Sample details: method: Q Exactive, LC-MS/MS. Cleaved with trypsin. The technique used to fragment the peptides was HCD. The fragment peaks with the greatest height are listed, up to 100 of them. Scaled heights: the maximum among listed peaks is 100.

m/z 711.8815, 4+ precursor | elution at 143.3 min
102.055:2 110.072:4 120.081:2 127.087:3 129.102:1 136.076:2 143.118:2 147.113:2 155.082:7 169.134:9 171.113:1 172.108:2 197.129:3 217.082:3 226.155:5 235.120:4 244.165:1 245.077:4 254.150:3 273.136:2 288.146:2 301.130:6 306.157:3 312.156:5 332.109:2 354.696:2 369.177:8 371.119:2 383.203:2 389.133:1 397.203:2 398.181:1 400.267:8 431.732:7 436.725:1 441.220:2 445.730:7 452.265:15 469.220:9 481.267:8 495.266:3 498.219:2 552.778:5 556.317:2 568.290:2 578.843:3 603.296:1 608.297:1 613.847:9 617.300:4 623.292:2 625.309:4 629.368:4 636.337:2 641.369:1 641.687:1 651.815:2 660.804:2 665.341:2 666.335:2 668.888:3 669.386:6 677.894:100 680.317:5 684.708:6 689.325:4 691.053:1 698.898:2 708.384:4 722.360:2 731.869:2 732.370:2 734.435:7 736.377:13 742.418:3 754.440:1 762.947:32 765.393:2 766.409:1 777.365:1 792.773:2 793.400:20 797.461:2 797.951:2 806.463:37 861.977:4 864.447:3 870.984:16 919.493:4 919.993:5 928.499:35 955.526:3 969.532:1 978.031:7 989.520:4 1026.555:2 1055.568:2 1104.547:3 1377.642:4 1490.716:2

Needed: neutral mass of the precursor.
2843.497 Da, i.e. (m/z − 1.00728) × 4.

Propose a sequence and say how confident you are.
  APHYPGIGPVDESGIPTAIRTTVDRPK [very high]

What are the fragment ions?
102.06,imm(E)
110.07,imm(H)
127.09,internal-PG-CO
129.10,y1-H2O
136.08,imm(Y)
143.12,internal-GI-CO
147.11,y1
155.08,internal-PG
169.13,internal-PV-CO
171.11,internal-GI
197.13,internal-PV
217.08,internal-ES
226.16,y2-H2O
235.12,internal-PH
244.17,y2
245.08,internal-DE
254.15,internal-GPV
273.14,internal-HY-CO
288.15,b3-H2O
301.13,internal-HY
306.16,b3
312.16,internal-PVD
332.11,internal-DES
369.18,internal-GPVD
389.13,internal-DESG
397.20,b8 2+
398.18,internal-PHY
400.27,y3
436.73,b9-H2O 2+
445.73,b9 2+
452.27,y12 3+
469.22,b4
495.27,b10 2+
552.78,b11 2+
578.84,y10 2+
608.30,b12-H2O 2+
617.30,b12 2+
623.29,b6
629.37,y11 2+
651.82,b13-H2O 2+
665.34,internal-PHYPGI
668.89,y12-H2O 2+
669.39,y12-NH3 2+
677.89,y12 2+
680.32,b14-H2O 2+
684.71,y19 3+
689.33,b14 2+
708.38,a7
734.44,y13 2+
736.38,b7
754.44,y14-NH3 2+
762.95,y14 2+
792.77,y23 3+
793.40,b8
797.46,y15-H2O 2+
797.95,y15-NH3 2+
806.46,y15 2+
861.98,y16-H2O 2+
870.98,y16 2+
919.49,y17-H2O 2+
919.99,y17-NH3 2+
928.50,y17 2+
955.53,y8-NH3
978.03,y18 2+
989.52,b10
1026.56,y19 2+
1104.55,b11
1377.64,b14
1490.72,b15

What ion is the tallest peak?
The ion y12 2+ gives the peak at m/z 677.894; it corresponds to the last 12 residues (PTAIRTTVDRPK), charge 2+.

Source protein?
Sorbin and SH3 domain-containing protein 2 (SORBS2, O94875), residues 69 to 95.